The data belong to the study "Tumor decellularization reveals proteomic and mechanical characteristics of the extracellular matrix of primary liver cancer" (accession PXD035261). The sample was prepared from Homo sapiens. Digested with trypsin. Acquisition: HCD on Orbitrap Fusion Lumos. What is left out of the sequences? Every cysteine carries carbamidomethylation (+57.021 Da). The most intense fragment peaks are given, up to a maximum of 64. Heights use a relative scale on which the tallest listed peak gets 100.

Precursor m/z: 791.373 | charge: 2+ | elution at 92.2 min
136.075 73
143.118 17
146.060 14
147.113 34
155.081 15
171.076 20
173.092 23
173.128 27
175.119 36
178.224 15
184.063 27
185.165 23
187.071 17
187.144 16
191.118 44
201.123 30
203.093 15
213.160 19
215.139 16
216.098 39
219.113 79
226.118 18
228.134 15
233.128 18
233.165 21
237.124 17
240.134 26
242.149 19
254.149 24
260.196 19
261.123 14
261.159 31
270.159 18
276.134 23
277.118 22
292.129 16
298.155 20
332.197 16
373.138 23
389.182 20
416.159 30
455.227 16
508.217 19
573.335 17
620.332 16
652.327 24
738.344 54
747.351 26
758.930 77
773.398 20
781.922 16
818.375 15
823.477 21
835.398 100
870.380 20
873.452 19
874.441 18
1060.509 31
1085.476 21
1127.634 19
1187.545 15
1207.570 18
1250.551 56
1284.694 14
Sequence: AFLP[Oxidation]GMNPPPYSQF - 55%; alternatively AFLPGM[Oxidation]NPPPYSQF - 5%
Too few site-determining ions to place the modification firmly.
Fragment annotation, assuming the first: 136.075 imm Y | 191.118 a2 | 219.113 b2 | 276.134 y2-H2O | 277.118 y2-NH3 | 332.197 b3 | 416.159 int(P[Oxidation]GMN) | 455.227 int(PPPY) | 738.344 y6 | 747.351 b7 | 818.375 y7-NH3 | 835.398 y7 | 1250.551 y11